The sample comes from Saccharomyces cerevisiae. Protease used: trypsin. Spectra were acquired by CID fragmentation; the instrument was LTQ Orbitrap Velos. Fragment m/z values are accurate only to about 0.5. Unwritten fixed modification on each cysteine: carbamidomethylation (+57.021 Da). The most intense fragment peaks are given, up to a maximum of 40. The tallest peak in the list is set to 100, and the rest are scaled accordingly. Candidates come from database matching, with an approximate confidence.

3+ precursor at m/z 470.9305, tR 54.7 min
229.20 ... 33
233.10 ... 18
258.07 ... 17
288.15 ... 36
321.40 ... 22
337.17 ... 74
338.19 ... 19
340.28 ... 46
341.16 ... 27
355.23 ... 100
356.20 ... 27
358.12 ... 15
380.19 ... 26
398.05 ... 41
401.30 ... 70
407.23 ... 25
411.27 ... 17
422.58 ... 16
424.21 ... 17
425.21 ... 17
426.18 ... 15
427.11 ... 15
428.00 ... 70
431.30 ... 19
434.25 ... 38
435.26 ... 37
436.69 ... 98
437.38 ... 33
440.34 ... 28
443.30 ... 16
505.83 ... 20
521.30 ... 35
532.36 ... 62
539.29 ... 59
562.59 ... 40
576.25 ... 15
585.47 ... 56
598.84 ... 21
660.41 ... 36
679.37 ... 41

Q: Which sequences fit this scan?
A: QIPLSPDQMILR (high, 99%)

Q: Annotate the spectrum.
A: y2 = 288.15 | y3 = 401.30 | b8-H2O^2 = 431.30 | b4-H2O = 434.25 | y7^2 = 436.69 | b8^2 = 440.34 | b9^2 = 505.83 | b5-H2O = 521.30 | y4 = 532.36 | b5 = 539.29 | b10^2 = 562.59 | y10^2 = 585.47 | y5 = 660.41

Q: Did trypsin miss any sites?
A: Zero.

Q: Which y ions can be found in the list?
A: y2, y3, y4, y5, y7 and y10.

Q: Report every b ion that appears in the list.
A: b5, b8, b9 and b10.